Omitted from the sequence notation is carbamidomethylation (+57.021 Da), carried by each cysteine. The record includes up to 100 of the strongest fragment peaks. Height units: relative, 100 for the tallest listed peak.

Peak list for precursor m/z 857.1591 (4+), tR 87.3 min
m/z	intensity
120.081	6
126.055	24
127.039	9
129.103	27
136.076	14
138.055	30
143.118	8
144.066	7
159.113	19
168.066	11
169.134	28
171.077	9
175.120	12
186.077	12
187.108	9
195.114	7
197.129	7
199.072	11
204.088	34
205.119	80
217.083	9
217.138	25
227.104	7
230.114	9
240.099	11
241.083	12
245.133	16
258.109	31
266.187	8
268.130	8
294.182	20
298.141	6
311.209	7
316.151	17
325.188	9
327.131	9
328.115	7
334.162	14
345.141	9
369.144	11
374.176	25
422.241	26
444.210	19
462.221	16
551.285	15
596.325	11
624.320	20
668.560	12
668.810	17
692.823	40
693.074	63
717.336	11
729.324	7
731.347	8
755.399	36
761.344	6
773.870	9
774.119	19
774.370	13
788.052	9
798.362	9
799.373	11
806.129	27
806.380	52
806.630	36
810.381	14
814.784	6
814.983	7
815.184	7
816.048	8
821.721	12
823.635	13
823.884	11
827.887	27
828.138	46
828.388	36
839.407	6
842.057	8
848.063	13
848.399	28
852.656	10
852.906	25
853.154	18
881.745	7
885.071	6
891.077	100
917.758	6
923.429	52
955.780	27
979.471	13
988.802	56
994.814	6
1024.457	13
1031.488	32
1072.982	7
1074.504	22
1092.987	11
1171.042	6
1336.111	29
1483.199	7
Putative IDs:
  LMELHGEGGGGKGEAGDKSERPEGYEPPVQESV (highly likely, 90%)
Elemental formula: C144H225N41O54S
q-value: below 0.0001
Measured neutral mass: 3424.607 Da
Marked peaks: y2 = 205.12; y3 = 334.16; y4 = 462.22; y7 = 755.40; b2 = 245.13; b3 = 374.18; b5 = 624.32; b7 = 810.38; b17^2+ = 798.36; b25^3+ = 848.06; b26^2+ = 1336.11; b26^3+ = 891.08; b27^3+ = 923.43; b28^3+ = 955.78; b29^3+ = 988.80; b30^3+ = 1031.49; b31^3+ = 1074.50; y2-18 = 187.11; y3-18 = 316.15; y4-18 = 444.21; a2 = 217.14; a5 = 596.33; precursor-18^4+ = 852.66; precursor-17^4+ = 852.91; int. GEA-18 = 240.10; int. GEA = 258.11; int. PPV = 294.18; int. PVQ = 325.19; int. QES-18 = 327.13; int. QES = 345.14; int. PPVQ = 422.24; int. PPVQE = 551.29; immonium Y = 136.08; b25^3+ 13C = 848.40; precursor-17^4+ 13C = 853.15

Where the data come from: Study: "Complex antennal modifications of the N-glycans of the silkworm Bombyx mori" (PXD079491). The origin of the sample is Bombyx mori. Conditions of this sample: extract: HILIC glycopeptide enrichment, trypsin in-solution digest. The enzyme used for digestion was trypsin. The mass spectrometer used was Q Exactive HF, with HCD as the fragmentation method.